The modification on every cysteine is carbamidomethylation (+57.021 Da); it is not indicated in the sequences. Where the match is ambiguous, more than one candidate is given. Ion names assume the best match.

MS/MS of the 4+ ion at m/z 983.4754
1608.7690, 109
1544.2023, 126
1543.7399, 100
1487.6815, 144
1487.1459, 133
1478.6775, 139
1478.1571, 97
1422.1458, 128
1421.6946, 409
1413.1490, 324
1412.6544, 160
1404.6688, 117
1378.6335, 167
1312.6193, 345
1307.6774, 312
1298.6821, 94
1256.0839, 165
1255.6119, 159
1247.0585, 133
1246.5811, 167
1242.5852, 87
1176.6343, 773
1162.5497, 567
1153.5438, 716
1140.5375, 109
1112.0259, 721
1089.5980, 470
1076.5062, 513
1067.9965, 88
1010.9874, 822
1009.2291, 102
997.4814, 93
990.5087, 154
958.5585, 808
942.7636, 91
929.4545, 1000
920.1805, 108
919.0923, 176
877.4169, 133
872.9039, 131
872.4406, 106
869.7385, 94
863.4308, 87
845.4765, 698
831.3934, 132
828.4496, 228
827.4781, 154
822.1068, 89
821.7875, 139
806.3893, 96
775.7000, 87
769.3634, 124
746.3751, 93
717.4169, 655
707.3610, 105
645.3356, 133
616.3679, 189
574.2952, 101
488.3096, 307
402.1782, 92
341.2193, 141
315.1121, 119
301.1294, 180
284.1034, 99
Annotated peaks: y4+ = 488.31, y5+ +Q = 616.37, y6+ +T = 717.42, y7+ +Q = 845.48, y8+ +L = 958.56, y9+ +M = 1089.60, y10+ +S = 1176.63, y11+ +M = 1307.68, y25++ = 1478.68, b3+ +INL = 341.22, b11+ = 1298.68, b12++ +D = 707.36, b16++ = 929.45, b17++ +Y = 1010.99, b18++ +M = 1076.51, b19++ +A = 1112.03, b20++ +T = 1162.55, b22++ +WN = 1312.62, b23+++ +M = 919.09, y7-NH3+ = 828.45, y11-H2O++ = 645.34, b14-H2O++ = 806.39, b15-NH3++ = 863.43, b18-NH3++ = 1068.00, b20-H2O++ = 1153.54, b21-H2O++ = 1246.58, b24-H2O++ = 1412.65, b25-H2O++ = 1478.16, int(WN) = 301.13, int(TWN) = 402.18, b24-H2O++ isotope = 1413.15
Proposed sequence: INLIYSRDHSVDESLDYMATWNMSMLQTQDIIK
Probability: 99%
Mods: none; Chemical formula: C171H268N44O56S3; Error: +2.2 ppm; Bond coverage: 17 of 32; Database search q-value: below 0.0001; Residues the ladder does not order: I1-L3, I4-D8, H9-V11, E13-D16, W21-N22, D30-K33

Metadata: Biological source: Mus musculus. Sample details: material: primary hepatocytes; genotype: liver-specific Cluh knockout. Digestion enzyme: trypsin. Acquisition details: instrument Q Exactive, fragmentation HCD.